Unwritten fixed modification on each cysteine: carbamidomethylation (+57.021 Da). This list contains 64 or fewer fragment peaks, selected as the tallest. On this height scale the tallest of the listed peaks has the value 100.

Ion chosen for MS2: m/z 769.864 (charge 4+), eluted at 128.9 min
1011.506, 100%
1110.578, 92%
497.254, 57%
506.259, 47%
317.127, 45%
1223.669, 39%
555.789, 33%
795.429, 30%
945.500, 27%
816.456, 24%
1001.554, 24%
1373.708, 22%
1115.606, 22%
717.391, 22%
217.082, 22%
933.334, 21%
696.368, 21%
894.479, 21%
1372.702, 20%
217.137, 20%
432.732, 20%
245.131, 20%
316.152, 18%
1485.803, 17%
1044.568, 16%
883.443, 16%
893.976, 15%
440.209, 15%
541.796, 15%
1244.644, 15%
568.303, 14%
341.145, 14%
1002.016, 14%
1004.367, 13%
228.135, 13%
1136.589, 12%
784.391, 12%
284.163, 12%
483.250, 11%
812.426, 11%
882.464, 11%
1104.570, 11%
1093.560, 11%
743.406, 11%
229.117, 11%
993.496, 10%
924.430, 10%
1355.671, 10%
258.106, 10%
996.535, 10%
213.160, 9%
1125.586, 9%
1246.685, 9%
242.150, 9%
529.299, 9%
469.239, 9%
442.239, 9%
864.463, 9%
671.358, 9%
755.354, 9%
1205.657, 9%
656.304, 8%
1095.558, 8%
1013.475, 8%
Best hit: VTEEEDDDAAGSASTLIQEAVEVSTERPK (90%)
PTMs: none; Formula: C126H206N34O55; Organism: Cupriavidus metallidurans
Fragment ions: 717.39 y6; 816.46 y7; 945.50 y8; 1044.57 y9; 1115.61 y10; 1244.64 y11; 1372.70 y12; 1485.80 y13; 743.41 y13++; 893.98 y16++; 933.33 b8; 1004.37 b9; 1355.67 y12-NH3; 894.48 y16++ M+1; 1373.71 y12 M+1

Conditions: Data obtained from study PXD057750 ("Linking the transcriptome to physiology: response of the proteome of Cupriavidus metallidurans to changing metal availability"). Species sampled: Cupriavidus metallidurans CH34. Ultrasonication, ultracentrifugation into soluble and membrane fractions, SP3 digestion with trypsin/Lys-C, C18 cleanup; 180 min nanoLC gradient, Orbitrap Exploris 480 with FAIMS, label-free. The protease here was trypsin. Precursors were fragmented using HCD; instrument: Orbitrap Exploris 480.